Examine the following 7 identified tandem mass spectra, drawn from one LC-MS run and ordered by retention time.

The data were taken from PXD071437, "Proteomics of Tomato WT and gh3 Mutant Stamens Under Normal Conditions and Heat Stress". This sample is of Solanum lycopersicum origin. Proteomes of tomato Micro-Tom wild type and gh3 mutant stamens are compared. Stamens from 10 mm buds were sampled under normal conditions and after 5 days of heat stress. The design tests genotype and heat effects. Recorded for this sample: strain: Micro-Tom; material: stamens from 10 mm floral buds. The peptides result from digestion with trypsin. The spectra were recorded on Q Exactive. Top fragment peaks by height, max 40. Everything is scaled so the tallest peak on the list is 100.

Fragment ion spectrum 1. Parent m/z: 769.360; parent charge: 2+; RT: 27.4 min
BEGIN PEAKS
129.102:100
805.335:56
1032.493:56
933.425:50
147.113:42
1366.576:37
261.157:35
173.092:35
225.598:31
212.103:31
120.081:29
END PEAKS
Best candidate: ATGEFVKDENDANK, probability 0.90
Theoretical neutral mass: 1536.7056 Da; Matched intensity: 86%; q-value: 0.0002; From protein: Coatomer subunit beta (LOC101265667, A0A3Q7ERR1); Protein's organism: Solanum lycopersicum
Matched peaks:
- Imm-F, 120.081
- y1-18, 129.102
- y1, 147.113
- b2, 173.092
- b3-18, 212.103
- y2, 261.157
- y7, 805.335
- y8, 933.425
- y9, 1032.493

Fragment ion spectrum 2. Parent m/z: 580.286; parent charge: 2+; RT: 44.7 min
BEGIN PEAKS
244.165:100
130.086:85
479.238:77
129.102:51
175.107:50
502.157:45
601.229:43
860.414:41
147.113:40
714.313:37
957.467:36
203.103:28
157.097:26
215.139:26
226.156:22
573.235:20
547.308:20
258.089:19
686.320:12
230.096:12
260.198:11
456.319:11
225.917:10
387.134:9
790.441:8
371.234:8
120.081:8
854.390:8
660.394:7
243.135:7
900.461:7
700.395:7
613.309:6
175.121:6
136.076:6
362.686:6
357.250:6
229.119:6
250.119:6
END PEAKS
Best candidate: TTPC[Carbamidomethyl]EDVLPK, probability 0.99
Theoretical neutral mass: 1158.5591 Da; Matched intensity: 77%; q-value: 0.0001; From protein: Calcineurin-like phosphoesterase domain-containing protein (LOC101259706, A0A3Q7IZK1); Protein's organism: Solanum lycopersicum
Matched peaks:
- y1-18, 129.102
- y1-17, 130.086
- y1, 147.113
- a2, 175.107
- b2, 203.103
- y2-18, 226.156
- internal PC[Carbamidomethyl]-28, 230.096
- y2, 244.165
- internal PC[Carbamidomethyl], 258.089
- y3, 357.250
- internal PC[Carbamidomethyl]E, 387.134
- y4, 456.319
- y8^2+, 479.238
- internal PC[Carbamidomethyl]ED, 502.157
- internal PC[Carbamidomethyl]EDV, 601.229
- y6, 700.395
- internal PC[Carbamidomethyl]EDVL, 714.313
- y7, 860.414
- y8, 957.467

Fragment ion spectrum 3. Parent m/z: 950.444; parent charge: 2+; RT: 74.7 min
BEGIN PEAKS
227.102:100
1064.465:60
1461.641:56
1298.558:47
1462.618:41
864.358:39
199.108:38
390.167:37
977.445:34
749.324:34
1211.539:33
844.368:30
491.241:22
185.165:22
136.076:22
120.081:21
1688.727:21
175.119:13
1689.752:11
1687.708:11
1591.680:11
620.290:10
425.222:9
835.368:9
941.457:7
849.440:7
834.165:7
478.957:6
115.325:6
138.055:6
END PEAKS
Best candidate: LVPEYSFSLDEEGVC[Carbamidomethyl]R, probability 0.99
Theoretical neutral mass: 1898.8720 Da; Matched intensity: 84%; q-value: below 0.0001; From protein: Coatomer subunit delta (LOC101258202, A0A3Q7IEV2); Protein's organism: Solanum lycopersicum
Matched peaks:
- Imm-F, 120.081
- Imm-Y, 136.076
- y1, 175.119
- a2, 185.165
- internal PE-28, 199.108
- internal PE, 227.102
- internal PEY, 390.167
- y4, 491.241
- y5, 620.290
- y6, 749.324
- y14-18^2+, 835.368
- y14^2+, 844.368
- y7, 864.358
- prec-18^2+, 941.457
- y8, 977.445
- y9, 1064.465
- y10, 1211.539
- y11, 1298.558
- y12, 1461.641
- y14, 1687.708

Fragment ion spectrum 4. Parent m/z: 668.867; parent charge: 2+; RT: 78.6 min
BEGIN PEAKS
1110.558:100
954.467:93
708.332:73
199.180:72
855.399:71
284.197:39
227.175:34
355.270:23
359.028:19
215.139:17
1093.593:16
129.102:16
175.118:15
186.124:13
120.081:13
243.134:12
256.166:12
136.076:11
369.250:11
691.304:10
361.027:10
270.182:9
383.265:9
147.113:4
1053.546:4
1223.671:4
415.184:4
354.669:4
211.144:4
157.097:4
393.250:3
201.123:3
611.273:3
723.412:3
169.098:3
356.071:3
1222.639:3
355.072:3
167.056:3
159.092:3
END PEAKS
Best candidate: LIGVVFPSYGER, probability 0.99
Theoretical neutral mass: 1335.7187 Da; Matched intensity: 82%; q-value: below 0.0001; From protein: Cysteine synthase (LOC101254617, A0A3Q7HLK8); Protein's organism: Solanum lycopersicum
Matched peaks:
- Imm-F, 120.081
- internal GV-28, 129.102
- Imm-Y, 136.076
- internal GV, 157.097
- y1, 175.118
- a2, 199.180
- b2, 227.175
- internal GVV, 256.166
- internal IGV, 270.182
- b3, 284.197
- y6^2+, 354.669
- a4, 355.270
- internal IGVV, 369.250
- b4, 383.265
- y5, 611.273
- y6-17, 691.304
- y6, 708.332
- y7, 855.399
- y8, 954.467
- y10, 1110.558

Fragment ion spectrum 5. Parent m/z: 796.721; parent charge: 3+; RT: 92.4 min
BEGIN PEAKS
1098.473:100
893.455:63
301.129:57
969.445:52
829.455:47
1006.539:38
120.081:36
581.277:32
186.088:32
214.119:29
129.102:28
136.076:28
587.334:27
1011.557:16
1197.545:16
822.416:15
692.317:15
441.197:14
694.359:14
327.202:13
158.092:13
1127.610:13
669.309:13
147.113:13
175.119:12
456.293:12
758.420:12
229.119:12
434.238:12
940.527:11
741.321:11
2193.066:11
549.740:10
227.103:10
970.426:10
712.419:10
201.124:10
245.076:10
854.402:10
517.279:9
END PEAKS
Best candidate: YHPEVDLDEVNALAQLM[Oxidation]TWK, probability 0.99
Theoretical neutral mass: 2387.1467 Da; Matched intensity: 73%; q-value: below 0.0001; From protein: Glutamate dehydrogenase (A0A3Q7GMG1); Protein's organism: Solanum lycopersicum
Matched peaks:
- y1-18, 129.102
- Imm-Y, 136.076
- y1, 147.113
- internal NA-28, 158.092
- internal NA, 186.088
- internal EV-28, 201.124
- internal VN, 214.119
- internal PE, 227.103
- internal EV, 229.119
- internal DE, 245.076
- b2, 301.129
- y3, 434.238
- internal PEVD, 441.197
- y4-64, 517.279
- b9^2+, 549.740
- y4, 581.277
- internal PEVDLD, 669.309
- y5, 694.359
- b6, 741.321
- y6-64, 758.420
- y6, 822.416
- y7-64, 829.455
- b7, 854.402
- y7, 893.455
- y8, 1006.539
- b9, 1098.473
- b10, 1197.545

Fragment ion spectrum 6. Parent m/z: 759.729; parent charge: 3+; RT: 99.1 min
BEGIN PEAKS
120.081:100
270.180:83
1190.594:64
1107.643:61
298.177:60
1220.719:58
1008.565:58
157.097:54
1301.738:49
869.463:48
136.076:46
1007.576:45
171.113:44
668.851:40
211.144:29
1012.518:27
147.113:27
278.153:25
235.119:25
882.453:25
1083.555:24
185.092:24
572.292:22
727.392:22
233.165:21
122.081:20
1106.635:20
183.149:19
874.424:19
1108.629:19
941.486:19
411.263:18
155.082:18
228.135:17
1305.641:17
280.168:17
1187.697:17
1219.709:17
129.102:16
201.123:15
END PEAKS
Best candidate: LGVLFNSIQDPHSPSIFFMK, probability 0.90
Theoretical neutral mass: 2276.1664 Da; Matched intensity: 40%; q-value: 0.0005; From protein: UDP-glucose:glycoprotein glucosyltransferase (A0A3Q7EQ66); Protein's organism: Solanum lycopersicum
Matched peaks:
- Imm-F, 120.081
- y1-18, 129.102
- y1, 147.113
- b2, 171.113
- b3, 270.180
- y2, 278.153
- internal PSI-18, 280.168
- internal PSI, 298.177
- y4, 572.292
- y7, 869.463
- y15^2+, 874.424
- y10, 1190.594
- y11, 1305.641

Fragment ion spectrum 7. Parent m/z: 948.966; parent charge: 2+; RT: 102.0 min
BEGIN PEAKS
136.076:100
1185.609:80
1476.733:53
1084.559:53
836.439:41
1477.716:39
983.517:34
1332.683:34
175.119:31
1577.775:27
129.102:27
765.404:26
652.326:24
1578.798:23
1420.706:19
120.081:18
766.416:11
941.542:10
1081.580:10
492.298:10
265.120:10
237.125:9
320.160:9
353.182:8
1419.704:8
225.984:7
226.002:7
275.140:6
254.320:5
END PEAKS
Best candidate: GVYTGSFTTFALC[Carbamidomethyl]GFIR, probability 0.99
Theoretical neutral mass: 1895.9240 Da; Matched intensity: 80%; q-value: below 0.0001; From protein: 40S ribosomal protein S21 (LOC101254027, A0A3Q7EFJ5); Protein's organism: Solanum lycopersicum
Matched peaks:
- Imm-F, 120.081
- a2, 129.102
- Imm-Y, 136.076
- y1, 175.119
- internal YT-28, 237.125
- internal YT, 265.120
- b3, 320.160
- y4, 492.298
- y5, 652.326
- y6, 765.404
- y7, 836.439
- y8, 983.517
- y9, 1084.559
- y10, 1185.609
- y11, 1332.683
- y12, 1419.704
- y13, 1476.733
- y14, 1577.775